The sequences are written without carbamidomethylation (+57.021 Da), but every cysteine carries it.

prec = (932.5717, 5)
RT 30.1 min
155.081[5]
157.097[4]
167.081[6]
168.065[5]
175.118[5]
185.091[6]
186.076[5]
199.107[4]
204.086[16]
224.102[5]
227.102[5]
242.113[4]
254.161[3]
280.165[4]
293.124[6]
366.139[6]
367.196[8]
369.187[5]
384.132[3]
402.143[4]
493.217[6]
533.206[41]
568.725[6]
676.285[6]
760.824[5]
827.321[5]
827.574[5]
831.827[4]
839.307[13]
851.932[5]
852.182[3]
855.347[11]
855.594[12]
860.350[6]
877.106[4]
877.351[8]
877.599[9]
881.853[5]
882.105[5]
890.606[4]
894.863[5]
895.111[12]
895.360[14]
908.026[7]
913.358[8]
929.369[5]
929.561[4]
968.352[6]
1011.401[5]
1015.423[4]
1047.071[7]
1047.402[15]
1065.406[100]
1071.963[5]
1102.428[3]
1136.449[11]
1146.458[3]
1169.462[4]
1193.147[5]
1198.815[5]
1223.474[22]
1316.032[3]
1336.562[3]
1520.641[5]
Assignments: 157.097 [int(PS-CO)], 167.081 [int(PS-H2O)], 175.118 [y1], 185.091 [int(PS)], 199.107 [int(PE-CO)], 227.102 [int(PE)], 254.161 [b2], 369.187 [b3], 402.143 [int(GSCP)], 493.217 [y4], 533.206 [y9^2], 568.725 [y10^2], 676.285 [b5], 760.824 [y14^2], 831.827 [y15-H2O^2], 839.307 [y7], 908.026 [b22^3], 968.352 [y8], 1015.423 [b16^2], 1047.071 [b26^3], 1047.402 [y9-H2O], 1065.406 [y9], 1071.963 [b17^2], 1136.449 [y10], 1198.815 [b31^3], 1223.474 [y11], 1336.562 [y12], 1520.641 [y14]
Best candidate: RPDFCPFQCPAHSHYELCGDSCP[Oxidation]GSCPSLSAPEGCESACR
Confidence in the match: 35%
Close rivals: another sequence or form, probability 65%
Observed mass: 4657.822 Da

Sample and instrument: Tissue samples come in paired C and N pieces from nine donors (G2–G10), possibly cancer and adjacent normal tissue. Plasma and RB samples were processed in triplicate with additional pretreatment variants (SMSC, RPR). Digest: trypsin. The fragments were produced by HCD.